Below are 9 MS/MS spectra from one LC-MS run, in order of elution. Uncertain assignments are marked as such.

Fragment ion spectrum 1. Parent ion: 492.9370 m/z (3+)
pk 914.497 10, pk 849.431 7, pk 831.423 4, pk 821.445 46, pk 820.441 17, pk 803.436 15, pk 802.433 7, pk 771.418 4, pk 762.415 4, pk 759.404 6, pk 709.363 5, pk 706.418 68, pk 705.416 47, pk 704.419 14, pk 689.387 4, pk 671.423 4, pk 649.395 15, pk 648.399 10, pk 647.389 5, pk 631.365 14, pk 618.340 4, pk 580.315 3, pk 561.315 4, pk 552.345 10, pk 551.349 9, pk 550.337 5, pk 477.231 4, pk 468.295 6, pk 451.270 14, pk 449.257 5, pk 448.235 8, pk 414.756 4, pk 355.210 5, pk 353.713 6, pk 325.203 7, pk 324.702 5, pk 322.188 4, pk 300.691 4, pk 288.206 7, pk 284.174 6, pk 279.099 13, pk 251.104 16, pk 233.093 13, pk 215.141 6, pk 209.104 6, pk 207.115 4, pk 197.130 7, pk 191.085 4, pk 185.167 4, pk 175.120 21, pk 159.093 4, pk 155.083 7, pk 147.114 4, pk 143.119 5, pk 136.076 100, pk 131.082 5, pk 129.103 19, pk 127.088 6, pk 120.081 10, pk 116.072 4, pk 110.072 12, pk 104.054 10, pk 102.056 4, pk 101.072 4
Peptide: TSKTPLSMYLAHK
Confidence: confident
Other candidates: -
Backbone bonds with an ion: 7 of 12; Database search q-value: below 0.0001; Neutral mass: 1475.789 Da
Marked peaks: immonium M at 104.054 | immonium H at 110.072 | y1-H2O at 129.103 | immonium Y at 136.076 | y1 at 147.114 | b3++ at 159.093 | y2 at 284.174 | int LAH at 322.188 | y3 at 355.210 | y4-NH3 at 451.270 | y4 at 468.295 | y5 at 631.365 | y7-H2O at 831.423 | y7 at 849.431

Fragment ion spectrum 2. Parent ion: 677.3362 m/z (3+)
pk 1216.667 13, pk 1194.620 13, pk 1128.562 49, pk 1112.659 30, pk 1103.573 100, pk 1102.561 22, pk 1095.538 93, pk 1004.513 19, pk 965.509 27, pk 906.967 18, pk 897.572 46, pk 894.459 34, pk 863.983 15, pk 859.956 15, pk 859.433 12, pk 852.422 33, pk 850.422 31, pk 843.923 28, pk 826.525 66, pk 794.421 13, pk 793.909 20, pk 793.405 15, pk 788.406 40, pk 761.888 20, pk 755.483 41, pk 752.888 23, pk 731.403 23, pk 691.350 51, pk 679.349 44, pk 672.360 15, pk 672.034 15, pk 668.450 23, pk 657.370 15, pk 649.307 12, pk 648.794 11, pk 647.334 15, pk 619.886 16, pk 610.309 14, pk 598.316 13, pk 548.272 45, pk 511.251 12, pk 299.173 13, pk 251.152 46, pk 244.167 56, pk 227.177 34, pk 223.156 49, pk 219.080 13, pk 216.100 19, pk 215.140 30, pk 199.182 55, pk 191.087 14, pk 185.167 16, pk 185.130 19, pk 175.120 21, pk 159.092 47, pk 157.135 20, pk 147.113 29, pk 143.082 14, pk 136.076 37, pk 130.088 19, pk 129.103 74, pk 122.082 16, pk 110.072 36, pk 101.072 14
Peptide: IANYQM(ox)VVPTTWNHSPR
Confidence: probable
Other candidates: -
Backbone bonds with an ion: 7 of 16; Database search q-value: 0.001; Neutral mass: 2028.987 Da
Marked peaks: immonium Q at 101.072 | immonium H at 110.072 | immonium Y at 136.076 | a2 at 157.135 | immonium W at 159.092 | y1 at 175.120 | b2 at 185.130 | b3 at 299.173 | y9++ at 548.272 | y5 at 610.309 | y11++ at 647.334 | y9 at 1095.538 | y10 at 1194.620

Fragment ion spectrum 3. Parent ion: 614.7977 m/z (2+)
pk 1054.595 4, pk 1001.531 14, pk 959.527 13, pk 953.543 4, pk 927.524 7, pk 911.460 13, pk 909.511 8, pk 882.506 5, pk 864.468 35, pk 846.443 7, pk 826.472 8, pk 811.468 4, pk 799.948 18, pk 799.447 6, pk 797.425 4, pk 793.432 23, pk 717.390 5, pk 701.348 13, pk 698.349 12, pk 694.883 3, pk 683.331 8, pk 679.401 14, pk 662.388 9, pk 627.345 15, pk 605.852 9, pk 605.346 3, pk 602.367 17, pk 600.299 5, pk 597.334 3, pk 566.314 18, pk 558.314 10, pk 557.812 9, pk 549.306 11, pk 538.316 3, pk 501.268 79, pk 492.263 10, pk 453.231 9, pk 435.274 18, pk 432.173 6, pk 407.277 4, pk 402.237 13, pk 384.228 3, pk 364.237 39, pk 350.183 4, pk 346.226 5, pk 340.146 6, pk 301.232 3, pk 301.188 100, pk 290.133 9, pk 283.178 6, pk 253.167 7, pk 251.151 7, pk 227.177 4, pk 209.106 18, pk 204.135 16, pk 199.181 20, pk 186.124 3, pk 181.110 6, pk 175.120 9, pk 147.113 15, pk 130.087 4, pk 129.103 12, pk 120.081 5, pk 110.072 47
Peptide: MWNVATTYSR
Confidence: probable
Other candidates: -
Backbone bonds with an ion: 4 of 9; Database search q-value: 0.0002; Neutral mass: 1227.581 Da
Marked peaks: y1 at 175.120 | a2 at 290.133 | b3 at 432.173 | y6 at 698.349 | y7 at 797.425 | y8 at 911.460
Another precursor seems to contribute: LLHAMIFTPGK/2 at m/z 614.35, with y1 at 147.113 | y2 at 204.135 | b2 at 227.177 | y3 at 301.188 | b3 at 364.237 | y4 at 402.237 | b4 at 435.274 | y5 at 549.306 | b5 at 566.314 | y6 at 662.388 | b6 at 679.401 | y7 at 793.432 | b7 at 826.472 | y8 at 864.468 | y9 at 1001.531

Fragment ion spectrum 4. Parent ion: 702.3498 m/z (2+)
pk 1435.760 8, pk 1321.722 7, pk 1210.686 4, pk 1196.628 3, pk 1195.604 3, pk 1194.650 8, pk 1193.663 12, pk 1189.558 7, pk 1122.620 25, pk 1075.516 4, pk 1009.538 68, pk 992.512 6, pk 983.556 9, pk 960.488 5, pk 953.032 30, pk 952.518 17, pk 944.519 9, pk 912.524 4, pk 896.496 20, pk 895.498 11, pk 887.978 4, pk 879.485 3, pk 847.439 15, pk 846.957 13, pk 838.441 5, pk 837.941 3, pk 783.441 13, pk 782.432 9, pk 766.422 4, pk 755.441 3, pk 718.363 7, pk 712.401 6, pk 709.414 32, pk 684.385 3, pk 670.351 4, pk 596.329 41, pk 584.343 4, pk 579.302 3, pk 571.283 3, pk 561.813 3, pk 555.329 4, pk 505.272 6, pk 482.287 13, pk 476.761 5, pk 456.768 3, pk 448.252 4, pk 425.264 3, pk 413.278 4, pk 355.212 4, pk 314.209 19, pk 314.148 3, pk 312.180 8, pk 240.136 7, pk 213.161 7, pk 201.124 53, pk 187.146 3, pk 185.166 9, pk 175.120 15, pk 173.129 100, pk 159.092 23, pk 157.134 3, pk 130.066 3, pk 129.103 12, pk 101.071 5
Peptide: LTNDLEEEVWR
Confidence: probable
Other candidates: -
Backbone bonds with an ion: 5 of 10; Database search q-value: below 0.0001; Neutral mass: 1402.685 Da
Marked peaks: immonium W at 159.092 | y1 at 175.120 | a2 at 187.146 | y5 at 718.363 | y7 at 960.488 | y8 at 1075.516 | y9 at 1189.558
Another precursor seems to contribute: TVLVEKNQALGGWLNGLHR/3 at m/z 702.40, with b2 at 201.124 | y2 at 312.180 | b3 at 314.209 | b4 at 413.278 | y3 at 425.264 | y4 at 482.287 | y5 at 596.329 | y6 at 709.414 | y7 at 895.498 | b8 at 912.524 | y8 at 952.518 | b9 at 983.556 | y9 at 1009.538 | y10 at 1122.620 | y11 at 1193.663 | b12 at 1210.686 | y12 at 1321.722 | y13 at 1435.760

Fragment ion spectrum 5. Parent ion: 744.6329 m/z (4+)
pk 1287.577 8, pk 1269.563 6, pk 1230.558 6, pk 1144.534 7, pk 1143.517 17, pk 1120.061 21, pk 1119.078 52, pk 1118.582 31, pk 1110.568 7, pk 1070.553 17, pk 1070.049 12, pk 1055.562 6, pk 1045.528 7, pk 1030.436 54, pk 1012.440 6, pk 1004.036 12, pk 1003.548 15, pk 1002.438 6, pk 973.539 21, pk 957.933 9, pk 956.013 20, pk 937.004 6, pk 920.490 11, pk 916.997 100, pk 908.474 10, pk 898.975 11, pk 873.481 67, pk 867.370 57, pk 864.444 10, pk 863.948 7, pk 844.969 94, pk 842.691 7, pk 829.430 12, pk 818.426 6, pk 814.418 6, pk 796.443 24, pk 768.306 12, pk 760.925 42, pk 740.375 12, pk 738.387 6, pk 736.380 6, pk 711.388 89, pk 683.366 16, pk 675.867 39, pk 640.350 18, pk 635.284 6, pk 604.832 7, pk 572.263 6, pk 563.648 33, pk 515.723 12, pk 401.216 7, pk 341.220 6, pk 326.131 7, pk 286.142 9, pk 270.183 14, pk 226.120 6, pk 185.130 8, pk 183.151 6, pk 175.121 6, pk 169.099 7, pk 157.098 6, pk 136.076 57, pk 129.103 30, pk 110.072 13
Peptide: MGHPESEVYLSGPAVAAASAVRGEISHPR
Confidence: confident
Other candidates: -
Backbone bonds with an ion: 15 of 28; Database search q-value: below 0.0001; Neutral mass: 2974.502 Da
Marked peaks: immonium H at 110.072 | immonium Y at 136.076 | int PA at 169.099 | y1 at 175.121 | int GPA at 226.120 | b3 at 326.131 | b9++ at 515.723 | y17+++ at 563.648 | b10++ at 572.263 | y11++ at 604.832 | b12-H2O++ at 635.284 | y12++ at 640.350 | y13++ at 675.867 | y14++ at 711.388 | y6 at 738.387 | p-NH3++++ at 740.375 | y15++ at 760.925 | b7 at 768.306 | y16++ at 796.443 | y17++ at 844.969 | b8 at 867.370 | y18++ at 873.481 | y19++ at 916.997 | y20++ at 973.539 | a9 at 1002.438 | b9 at 1030.436 | b10 at 1143.517 | b11 at 1230.558 | b12-H2O at 1269.563 | b12 at 1287.577

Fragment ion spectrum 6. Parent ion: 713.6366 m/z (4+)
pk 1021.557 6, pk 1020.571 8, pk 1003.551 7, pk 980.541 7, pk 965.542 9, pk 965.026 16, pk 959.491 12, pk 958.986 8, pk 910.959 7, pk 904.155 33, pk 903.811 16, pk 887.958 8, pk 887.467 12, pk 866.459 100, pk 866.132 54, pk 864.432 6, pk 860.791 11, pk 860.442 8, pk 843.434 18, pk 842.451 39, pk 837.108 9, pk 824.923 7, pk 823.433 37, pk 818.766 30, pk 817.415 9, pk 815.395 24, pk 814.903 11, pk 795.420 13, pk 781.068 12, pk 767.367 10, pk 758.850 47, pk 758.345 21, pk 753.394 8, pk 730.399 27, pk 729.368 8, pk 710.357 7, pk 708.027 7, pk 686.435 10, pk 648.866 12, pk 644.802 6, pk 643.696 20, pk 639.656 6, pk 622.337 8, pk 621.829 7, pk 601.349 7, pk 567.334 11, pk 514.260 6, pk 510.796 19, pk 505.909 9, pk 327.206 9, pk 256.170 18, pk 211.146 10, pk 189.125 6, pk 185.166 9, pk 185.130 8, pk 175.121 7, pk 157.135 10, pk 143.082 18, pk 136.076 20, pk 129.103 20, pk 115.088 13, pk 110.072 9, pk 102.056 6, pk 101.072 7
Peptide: AALAALRPENAQGEYYLPGVFAAFRR
Confidence: probable
Other candidates: -
Backbone bonds with an ion: 12 of 25; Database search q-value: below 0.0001; Neutral mass: 2850.517 Da
Marked peaks: immonium Q at 101.072 | immonium E at 102.056 | a2 at 115.088 | immonium Y at 136.076 | b2 at 143.082 | y1 at 175.121 | b3 at 256.170 | b4 at 327.206 | y9++ at 510.796 | y10++ at 567.334 | y11++ at 648.866 | y12++ at 730.399 | y20+++ at 781.068 | y14-NH3++ at 814.903 | y21+++ at 818.766 | y14++ at 823.433 | y22+++ at 842.451 | y23+++ at 866.132 | y23+++ isotope at 866.459 | y15++ at 887.467 | y24+++ at 903.811 | y9-NH3 at 1003.551 | y9 at 1020.571

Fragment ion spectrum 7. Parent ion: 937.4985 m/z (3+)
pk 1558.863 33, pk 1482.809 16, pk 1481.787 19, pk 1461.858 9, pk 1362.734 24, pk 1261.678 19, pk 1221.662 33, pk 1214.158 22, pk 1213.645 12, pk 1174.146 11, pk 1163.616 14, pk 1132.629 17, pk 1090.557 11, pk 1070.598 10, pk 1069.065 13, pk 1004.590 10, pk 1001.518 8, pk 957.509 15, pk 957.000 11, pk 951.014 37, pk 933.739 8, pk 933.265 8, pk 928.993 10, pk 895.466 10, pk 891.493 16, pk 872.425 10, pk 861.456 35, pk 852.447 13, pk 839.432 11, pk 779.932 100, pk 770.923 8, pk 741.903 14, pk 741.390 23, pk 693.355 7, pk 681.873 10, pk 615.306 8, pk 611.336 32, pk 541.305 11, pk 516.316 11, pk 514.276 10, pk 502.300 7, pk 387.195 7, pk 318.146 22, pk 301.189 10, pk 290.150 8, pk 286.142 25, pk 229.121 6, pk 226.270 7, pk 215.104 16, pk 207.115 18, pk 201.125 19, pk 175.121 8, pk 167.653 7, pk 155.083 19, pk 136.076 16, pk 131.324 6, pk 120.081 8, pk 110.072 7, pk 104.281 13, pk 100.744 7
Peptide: VDAVTGELLGFNLPYPGPGEGKPVIDR
Confidence: probable
Other candidates: -
Backbone bonds with an ion: 9 of 26; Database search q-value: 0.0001; Neutral mass: 2809.474 Da
Marked peaks: immonium F at 120.081 | immonium Y at 136.076 | y1 at 175.121 | b2 at 215.104 | b3 at 286.142 | y2 at 290.150 | int YPG at 318.146 | y4 at 502.300 | y12++ at 611.336 | y14++ at 741.390 | y18++ at 957.000 | y18++ isotope at 957.509 | y23++ at 1213.645 | y12 at 1221.662 | y14 at 1481.787

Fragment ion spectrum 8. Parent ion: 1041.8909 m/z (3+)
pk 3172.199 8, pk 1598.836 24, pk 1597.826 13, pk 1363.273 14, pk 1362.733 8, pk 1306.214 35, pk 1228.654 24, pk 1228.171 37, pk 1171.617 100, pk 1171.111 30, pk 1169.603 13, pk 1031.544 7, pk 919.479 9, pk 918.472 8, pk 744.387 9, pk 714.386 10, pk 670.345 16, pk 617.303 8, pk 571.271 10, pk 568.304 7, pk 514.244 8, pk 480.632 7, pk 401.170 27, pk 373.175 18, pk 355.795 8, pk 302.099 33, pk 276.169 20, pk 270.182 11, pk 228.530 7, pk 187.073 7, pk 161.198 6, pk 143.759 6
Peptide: ADDVIGVIPIDSIFAPIYKVNYTVEDTR
Confidence: probable
Other candidates: -
Backbone bonds with an ion: 9 of 27; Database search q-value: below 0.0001; Neutral mass: 3122.651 Da
Marked peaks: b2 at 187.073 | int VIG at 270.182 | y2 at 276.169 | b3 at 302.099 | a4 at 373.175 | b4 at 401.170 | b5 at 514.244 | b6 at 571.271 | b7 at 670.345 | y20++ at 1171.111 | y13 at 1597.826 | y13 isotope at 1598.836

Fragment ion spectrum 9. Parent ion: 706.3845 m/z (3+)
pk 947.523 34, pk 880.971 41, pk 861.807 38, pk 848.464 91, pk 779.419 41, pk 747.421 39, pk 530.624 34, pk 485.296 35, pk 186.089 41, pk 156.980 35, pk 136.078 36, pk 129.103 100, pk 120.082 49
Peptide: NASETLIAAADLVTEMVQIK
Confidence: possible
Other candidates: -
Neutral mass: 2116.132 Da
Marked peaks: y1-H2O at 129.103 | b2 at 186.089 | y6 at 747.421 | y7 at 848.464 | y8 at 947.523

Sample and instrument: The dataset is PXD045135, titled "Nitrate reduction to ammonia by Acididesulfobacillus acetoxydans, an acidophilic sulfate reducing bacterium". Organism of origin: Acididesulfobacillus acetoxydans. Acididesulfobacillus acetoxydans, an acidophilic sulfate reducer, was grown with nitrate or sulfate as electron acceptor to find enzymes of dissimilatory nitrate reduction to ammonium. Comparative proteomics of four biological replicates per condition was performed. Sample details: strain: DSM 29876; material: cells; medium: anoxic basal medium with glycerol and yeast extract; time: mid-exponential phase; treatment: nitrate as electron acceptor (20 mM nitrate). The peptides come from proteins digested with trypsin. Tandem mass spectra were obtained on Orbitrap Exploris 480 by means of HCD fragmentation.